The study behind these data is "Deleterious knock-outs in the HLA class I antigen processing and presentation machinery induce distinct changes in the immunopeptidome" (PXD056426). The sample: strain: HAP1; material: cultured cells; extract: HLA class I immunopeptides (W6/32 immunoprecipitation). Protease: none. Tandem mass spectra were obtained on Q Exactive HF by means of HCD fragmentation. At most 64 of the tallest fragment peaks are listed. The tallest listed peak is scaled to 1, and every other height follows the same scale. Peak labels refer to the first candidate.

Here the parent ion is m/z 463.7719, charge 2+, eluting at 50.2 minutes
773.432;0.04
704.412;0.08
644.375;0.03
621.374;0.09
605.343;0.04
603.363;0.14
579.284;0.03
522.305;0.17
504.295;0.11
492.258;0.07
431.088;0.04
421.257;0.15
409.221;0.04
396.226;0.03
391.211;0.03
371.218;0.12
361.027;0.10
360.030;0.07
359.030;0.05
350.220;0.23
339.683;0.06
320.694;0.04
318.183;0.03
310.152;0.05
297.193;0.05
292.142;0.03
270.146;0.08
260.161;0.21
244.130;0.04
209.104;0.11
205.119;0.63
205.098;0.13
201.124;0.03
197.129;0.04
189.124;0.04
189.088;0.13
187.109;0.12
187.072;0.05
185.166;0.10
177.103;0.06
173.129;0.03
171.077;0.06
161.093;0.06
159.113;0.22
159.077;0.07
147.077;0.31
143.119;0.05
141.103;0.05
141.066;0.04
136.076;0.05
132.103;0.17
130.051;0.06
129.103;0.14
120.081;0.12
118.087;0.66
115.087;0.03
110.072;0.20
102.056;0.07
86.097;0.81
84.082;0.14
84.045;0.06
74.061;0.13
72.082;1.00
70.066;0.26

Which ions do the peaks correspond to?
72.082 imm V
74.061 imm T
86.097 imm L/I
110.072 imm H
118.087 y1
161.093 internal TS-28
171.077 internal TS-18
173.129 internal TV-28
185.166 a2
187.109 y2-18
189.088 internal TS
201.124 internal TV
205.119 y2
209.104 internal HA
292.142 internal HAT-18
310.152 internal HAT
350.220 b3
396.226 b8-18^2+
409.221 internal HATV
421.257 b4
504.295 b5-18
522.305 b5
603.363 b6-18
621.374 b6
704.412 b7-18

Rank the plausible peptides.
VIHATVTSV (confidence 99%)

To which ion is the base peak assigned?
The peak at m/z 72.082 belongs to imm V, i.e. the immonium ion of valine.

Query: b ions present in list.
b3, b4, b5 and b6.

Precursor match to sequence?
Against the calculated m/z of 463.7689, the error is +6.4 ppm.